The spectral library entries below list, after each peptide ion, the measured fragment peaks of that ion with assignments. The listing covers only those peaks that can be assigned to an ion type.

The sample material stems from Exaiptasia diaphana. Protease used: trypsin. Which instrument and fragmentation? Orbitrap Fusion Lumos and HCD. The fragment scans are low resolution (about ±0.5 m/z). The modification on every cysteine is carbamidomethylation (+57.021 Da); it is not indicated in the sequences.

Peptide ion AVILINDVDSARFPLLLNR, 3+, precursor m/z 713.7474
120.2 421 imm. F
143.2 235 a2
171.1 249 b2
175.2 171 y1
284.3 295 b3
593.8 159 y10 2+
628.4 162 y5
651.4 161 y11 2+
700.8 173 y12 2+
721.4 163 b7-H2O
758.6 204 y13 2+
815.7 754 y14 2+
872.3 999 y15 2+
928.7 874 y16 2+
985.3 586 y17 2+
Match probability: 99%

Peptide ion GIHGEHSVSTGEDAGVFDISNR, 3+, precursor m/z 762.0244
175.2 195 y1
359.9 167 b7 2+
376.2 263 y3
489.4 556 y4
494.3 208 b5
503.4 179 b10 2+
604.4 624 y5
631.3 396 b6
654.0 603 b13 2+
700.3 196 b7-H2O
751.4 999 y6
752.5 316 y6 iso1
799.4 185 b8-H2O
817.5 304 b8
850.5 257 y7
907.5 771 y8
908.5 291 y8 iso1
978.6 305 y9
1093.6 271 y10
Match probability: 99%

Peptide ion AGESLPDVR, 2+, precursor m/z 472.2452
129.1 792 b2
175.1 569 y1
258.1 208 b3
274.3 999 y2
327.2 222 b4-H2O
345.3 500 b4
463.4 196 prec-H2O 2+
486.4 965 y4
599.4 237 y5
686.4 457 y6
687.4 207 y6 iso1
Match probability: 99%